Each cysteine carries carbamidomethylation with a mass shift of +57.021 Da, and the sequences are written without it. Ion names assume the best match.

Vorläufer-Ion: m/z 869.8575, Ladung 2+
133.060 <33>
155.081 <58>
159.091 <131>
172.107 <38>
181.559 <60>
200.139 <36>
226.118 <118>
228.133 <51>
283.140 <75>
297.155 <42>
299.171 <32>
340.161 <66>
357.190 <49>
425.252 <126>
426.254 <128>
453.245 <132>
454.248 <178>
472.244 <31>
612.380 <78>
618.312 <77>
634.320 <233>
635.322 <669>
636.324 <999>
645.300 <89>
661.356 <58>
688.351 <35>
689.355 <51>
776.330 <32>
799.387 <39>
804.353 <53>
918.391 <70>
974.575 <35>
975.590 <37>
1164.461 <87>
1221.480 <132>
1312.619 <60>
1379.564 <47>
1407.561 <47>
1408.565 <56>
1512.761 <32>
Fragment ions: 133.06 -> y1+ | 804.35 -> b6+ | 918.39 -> b7+ | 1164.46 -> b9+ | 1221.48 -> b10+ | 1407.56 -> b11+ | 1379.56 -> a11+ | 159.09 -> immonium W | 1408.57 -> b11+ isotope
ID: CIDRCVNMDGWQAN, 0.90
Mods: only the fixed ones; Elemental formula: C69H107N23O24S3; Error: -1.0 ppm; Explained intensity: 15%; Bonds covered: 6 of 13; Source protein: S-adenosylhomocysteine hydrolase-like protein 1 (AHCYL1, O43865); Location: 211-224; Protein's organism: Homo sapiens; Neutral mass: 1737.700 Da; Cleavage: one end was not made by the enzyme

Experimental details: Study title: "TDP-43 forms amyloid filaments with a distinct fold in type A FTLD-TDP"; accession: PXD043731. Taxon: Homo sapiens. For digestion, chymotrypsin was used. Tandem mass spectra were obtained on Orbitrap Eclipse by means of HCD fragmentation.